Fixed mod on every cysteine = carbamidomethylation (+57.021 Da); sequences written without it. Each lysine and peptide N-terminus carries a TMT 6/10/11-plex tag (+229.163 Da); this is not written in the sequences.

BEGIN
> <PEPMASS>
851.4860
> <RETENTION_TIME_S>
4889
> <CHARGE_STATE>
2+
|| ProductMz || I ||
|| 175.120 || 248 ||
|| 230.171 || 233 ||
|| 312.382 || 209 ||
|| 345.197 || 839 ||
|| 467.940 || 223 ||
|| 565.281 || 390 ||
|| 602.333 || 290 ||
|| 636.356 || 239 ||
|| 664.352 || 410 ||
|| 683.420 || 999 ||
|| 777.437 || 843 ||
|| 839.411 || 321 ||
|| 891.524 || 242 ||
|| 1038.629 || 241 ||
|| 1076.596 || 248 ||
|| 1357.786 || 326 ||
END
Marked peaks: 175.120 y1 +R; 683.420 y7; 1038.629 y10 +LLE; 1357.786 y13 +YGV; 345.197 b1 +D; 565.281 b3 +YG; 664.352 b4 +V; 777.437 b5 +L; 1076.596 b8 +LEG; 636.356 a4; 230.171 cleaved tag
Possible identities:
1. DYGVLLEGPGIALR | secure
Elemental formula: C75[13C]4H129N18[15N]O22 | Cleavages seen: 7 of 13 | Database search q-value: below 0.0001 | Protein: Thioredoxin-dependent peroxide reductase, mitochondrial (prdx3, Q5BJB9) | Residues: 166-179 | Protein's organism: Danio rerio | Stretches of unproven order: Y2-G3, L6-E7, P9-L13

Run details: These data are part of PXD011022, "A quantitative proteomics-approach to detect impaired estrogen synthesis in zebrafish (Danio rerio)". In terms of species, the sample is from Danio rerio. Sample details: material: testis; time: 21 days exposure. Digestion enzyme: trypsin. Mass spectrometer used: Q Exactive.